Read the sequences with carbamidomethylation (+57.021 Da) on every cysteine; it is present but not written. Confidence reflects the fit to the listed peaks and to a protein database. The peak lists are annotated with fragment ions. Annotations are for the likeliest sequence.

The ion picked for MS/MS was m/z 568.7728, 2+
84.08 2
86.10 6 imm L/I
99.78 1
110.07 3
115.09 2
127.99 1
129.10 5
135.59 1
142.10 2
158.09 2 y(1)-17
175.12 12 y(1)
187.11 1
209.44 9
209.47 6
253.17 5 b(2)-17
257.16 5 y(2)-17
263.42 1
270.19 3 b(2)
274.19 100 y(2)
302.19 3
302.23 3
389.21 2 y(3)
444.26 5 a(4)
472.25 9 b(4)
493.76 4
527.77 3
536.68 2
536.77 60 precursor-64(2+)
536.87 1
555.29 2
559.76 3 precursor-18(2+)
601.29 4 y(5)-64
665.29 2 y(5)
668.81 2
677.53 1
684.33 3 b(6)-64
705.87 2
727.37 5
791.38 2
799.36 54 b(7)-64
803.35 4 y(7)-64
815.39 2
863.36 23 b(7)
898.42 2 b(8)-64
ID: LRSDM(+15.99)EDVR
Estimated confidence: 99%
Formula: C44H77N15O18S
Calculated monoisotopic mass: 1135.5292 Da
Error: +1.6 ppm
Bond coverage: 5 of 8
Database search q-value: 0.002
Observed mass: 1135.531 Da

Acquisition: Biological source: Ursus arctos arctos. EDTA plasma denatured with deoxycholate, reduced, alkylated, 50K MWCO filtration, permeate trypsin digested, StageTip desalted; nanoLC (C18, 60 min gradient) Q Exactive HF, data-dependent top-20 HCD, positive mode. The sample: material: blood plasma (EDTA); extract: 50K MWCO filter permeate. Proteins were digested with trypsin. Fragmentation was carried out by HCD, with Q Exactive HF as the instrument.